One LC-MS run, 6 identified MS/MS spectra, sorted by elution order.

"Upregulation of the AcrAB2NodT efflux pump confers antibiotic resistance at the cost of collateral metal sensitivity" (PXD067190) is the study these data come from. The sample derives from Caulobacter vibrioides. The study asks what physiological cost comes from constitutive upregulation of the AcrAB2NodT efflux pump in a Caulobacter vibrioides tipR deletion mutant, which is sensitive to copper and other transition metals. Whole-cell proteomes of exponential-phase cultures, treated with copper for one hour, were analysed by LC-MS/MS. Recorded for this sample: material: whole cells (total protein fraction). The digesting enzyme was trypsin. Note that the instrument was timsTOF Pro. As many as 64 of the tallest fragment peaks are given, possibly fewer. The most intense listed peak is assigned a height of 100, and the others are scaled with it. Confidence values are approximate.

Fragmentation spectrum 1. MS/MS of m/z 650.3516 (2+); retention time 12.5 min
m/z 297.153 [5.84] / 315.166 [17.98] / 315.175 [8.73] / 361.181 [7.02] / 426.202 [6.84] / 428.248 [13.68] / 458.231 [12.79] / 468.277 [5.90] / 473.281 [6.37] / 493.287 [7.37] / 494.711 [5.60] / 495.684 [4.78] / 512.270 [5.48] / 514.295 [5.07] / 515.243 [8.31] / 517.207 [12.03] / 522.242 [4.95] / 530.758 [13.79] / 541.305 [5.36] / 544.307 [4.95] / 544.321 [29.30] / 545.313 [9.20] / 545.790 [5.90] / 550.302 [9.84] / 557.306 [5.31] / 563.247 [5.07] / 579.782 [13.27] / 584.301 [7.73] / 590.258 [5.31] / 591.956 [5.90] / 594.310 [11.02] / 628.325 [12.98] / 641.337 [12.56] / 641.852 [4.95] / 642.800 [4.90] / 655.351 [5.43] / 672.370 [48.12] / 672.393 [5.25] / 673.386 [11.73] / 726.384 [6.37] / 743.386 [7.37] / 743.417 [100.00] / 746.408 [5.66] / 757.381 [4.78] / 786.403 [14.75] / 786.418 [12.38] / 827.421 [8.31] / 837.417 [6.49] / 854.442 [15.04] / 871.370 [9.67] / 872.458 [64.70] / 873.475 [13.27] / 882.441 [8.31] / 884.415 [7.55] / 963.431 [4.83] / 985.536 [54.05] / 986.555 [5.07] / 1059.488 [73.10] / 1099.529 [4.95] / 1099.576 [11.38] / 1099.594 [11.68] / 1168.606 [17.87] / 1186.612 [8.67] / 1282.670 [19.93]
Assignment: ISNLEAQAQVAR
Match probability: 99%
Organism: Caulobacter vibrioides
Explained peaks:
b3-H2O: 297.153
b3: 315.166
b4: 428.248
y4: 473.281
y5: 544.321
y10 2+: 550.302
b6: 628.325
parent-H2O 2+: 641.337
parent-NH3 2+: 641.852
y6-NH3: 655.351
y6: 672.370
y7-NH3: 726.384
y7: 743.417
b8: 827.421
y8-H2O: 854.442
y8: 872.458
y9: 985.536
y10: 1099.594
y11-H2O: 1168.606
y11: 1186.612

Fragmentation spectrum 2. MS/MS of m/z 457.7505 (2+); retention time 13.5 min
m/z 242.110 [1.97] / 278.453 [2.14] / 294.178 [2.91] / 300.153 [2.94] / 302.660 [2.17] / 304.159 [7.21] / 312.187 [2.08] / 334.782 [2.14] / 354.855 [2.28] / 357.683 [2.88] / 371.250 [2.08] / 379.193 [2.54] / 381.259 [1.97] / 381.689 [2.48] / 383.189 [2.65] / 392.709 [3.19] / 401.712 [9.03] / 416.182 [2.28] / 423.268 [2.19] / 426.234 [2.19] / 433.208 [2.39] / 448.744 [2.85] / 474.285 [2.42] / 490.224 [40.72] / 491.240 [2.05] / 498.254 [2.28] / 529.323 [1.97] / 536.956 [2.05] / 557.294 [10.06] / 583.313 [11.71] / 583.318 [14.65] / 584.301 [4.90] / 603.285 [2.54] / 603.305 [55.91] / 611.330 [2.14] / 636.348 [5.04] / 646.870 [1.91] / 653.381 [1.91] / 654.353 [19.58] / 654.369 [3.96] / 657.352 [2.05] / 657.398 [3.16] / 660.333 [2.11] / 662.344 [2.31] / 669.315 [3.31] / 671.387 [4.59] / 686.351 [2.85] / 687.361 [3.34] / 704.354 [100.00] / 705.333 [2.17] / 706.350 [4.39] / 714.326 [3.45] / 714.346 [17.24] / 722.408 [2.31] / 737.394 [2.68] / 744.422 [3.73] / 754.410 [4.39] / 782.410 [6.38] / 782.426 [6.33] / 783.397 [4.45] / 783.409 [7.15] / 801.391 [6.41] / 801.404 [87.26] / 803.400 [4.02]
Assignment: LPTLGEER
Match probability: 99%
Organism: Caulobacter vibrioides
Explained peaks:
b3-H2O: 294.178
internal-LGE: 300.153
y2: 304.159
b3: 312.187
y3-NH3: 416.182
y3: 433.208
parent-H2O 2+: 448.744
y4: 490.224
internal-PTLGE: 498.254
y5: 603.305
b6: 611.330
y6-H2O: 686.351
y6: 704.354
y7-H2O: 783.397
y7: 801.404

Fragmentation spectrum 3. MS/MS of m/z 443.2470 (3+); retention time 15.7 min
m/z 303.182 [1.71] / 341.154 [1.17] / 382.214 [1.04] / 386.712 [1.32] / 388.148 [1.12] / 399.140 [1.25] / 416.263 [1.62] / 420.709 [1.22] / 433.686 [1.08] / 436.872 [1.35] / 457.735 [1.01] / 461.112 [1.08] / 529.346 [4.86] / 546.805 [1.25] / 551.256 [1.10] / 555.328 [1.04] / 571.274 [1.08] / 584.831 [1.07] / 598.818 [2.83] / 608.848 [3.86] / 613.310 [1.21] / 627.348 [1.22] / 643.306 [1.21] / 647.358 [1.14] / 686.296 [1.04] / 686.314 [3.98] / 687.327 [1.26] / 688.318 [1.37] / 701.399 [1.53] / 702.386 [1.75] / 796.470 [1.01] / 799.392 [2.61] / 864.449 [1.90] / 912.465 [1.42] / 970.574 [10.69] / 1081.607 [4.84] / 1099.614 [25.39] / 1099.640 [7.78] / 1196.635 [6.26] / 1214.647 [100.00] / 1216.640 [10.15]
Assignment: IDEIRGDILQR
Match probability: 99%
Organism: Caulobacter vibrioides
Explained peaks:
y2: 303.182
y3: 416.263
y4: 529.346
y10-H2O 2+: 598.818
b5: 627.348
y6: 701.399
b7: 799.392
b8: 912.465
y8: 970.574
y9-H2O: 1081.607
y9: 1099.614
y10-H2O: 1196.635
y10: 1214.647

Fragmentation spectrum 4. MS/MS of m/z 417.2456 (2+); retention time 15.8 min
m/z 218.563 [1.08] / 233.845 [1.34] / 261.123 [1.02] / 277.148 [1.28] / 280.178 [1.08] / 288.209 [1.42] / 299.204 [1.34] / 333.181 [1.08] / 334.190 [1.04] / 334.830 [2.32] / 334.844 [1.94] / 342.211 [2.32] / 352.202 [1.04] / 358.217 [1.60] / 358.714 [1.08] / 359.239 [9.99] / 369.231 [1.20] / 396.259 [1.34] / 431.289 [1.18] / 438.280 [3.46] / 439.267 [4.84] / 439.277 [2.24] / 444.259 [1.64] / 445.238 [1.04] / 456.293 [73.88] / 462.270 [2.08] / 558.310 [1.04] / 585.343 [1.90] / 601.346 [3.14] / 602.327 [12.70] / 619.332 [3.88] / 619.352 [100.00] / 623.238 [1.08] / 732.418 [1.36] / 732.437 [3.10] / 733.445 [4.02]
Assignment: TLYPALR
Match probability: 99%
Explained peaks:
internal-YP: 261.123
y2: 288.209
y3-NH3: 342.211
y6-NH3 2+: 358.217
y3: 359.239
y4-H2O: 438.280
y4-NH3: 439.267
y4: 456.293
y5-NH3: 602.327
y5: 619.352
y6: 732.437

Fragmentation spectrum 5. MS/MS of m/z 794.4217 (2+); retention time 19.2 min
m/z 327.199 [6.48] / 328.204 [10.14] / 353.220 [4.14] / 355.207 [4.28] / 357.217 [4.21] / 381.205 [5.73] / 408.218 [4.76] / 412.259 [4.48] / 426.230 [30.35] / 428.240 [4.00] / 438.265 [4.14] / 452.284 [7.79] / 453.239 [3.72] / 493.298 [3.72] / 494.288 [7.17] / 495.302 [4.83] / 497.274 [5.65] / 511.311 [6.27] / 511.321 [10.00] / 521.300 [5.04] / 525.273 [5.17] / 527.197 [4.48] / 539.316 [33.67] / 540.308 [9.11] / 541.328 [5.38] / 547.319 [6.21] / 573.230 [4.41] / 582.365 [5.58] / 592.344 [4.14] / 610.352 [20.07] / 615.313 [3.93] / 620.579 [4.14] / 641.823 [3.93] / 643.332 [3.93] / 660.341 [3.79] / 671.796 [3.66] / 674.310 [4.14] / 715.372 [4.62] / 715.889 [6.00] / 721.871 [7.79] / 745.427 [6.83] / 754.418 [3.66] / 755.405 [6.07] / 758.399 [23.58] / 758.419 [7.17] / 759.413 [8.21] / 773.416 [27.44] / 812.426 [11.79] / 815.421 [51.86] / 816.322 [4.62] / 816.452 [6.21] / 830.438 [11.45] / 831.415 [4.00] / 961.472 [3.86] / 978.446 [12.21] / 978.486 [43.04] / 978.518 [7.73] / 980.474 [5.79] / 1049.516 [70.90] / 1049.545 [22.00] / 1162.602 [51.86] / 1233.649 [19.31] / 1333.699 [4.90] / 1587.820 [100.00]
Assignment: TGPVAIAYGPDAVSAAK
Match probability: 90%
Organism: Caulobacter vibrioides
Explained peaks:
y9 2+: 408.218
b5: 426.230
internal-PVAIA: 452.284
a6: 511.321
b6-H2O: 521.300
b6: 539.316
b7-H2O: 592.344
b7: 610.352
y7-H2O: 643.332
b8-H2O: 755.405
y8: 758.399
b8: 773.416
b9-H2O: 812.426
y9: 815.421
b9: 830.438
y10: 978.486
y11: 1049.516
y12: 1162.602
y13: 1233.649
parent: 1587.820

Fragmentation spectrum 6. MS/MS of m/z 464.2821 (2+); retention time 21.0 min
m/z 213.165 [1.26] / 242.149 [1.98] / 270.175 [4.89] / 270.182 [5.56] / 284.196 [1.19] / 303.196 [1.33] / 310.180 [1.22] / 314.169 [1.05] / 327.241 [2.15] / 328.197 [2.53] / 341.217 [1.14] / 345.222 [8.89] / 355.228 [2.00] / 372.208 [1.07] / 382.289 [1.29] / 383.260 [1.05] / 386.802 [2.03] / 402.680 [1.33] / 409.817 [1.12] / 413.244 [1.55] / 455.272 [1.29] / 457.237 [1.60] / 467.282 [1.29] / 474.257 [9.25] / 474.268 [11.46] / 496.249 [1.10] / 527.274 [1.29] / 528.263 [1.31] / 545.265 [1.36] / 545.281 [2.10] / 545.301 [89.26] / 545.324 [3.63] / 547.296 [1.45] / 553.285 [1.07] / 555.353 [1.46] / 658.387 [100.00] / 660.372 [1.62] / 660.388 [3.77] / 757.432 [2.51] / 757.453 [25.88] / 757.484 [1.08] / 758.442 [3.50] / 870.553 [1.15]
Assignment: GLVLAEIGR
Match probability: 99%
Organism: Caulobacter vibrioides
Explained peaks:
b3: 270.182
internal-VLA: 284.196
internal-LAE: 314.169
y3-NH3: 328.197
y3: 345.222
b4: 383.260
parent-H2O 2+: 455.272
y4-NH3: 457.237
y4: 474.268
y5: 545.301
y6: 658.387
y7: 757.453
y8: 870.553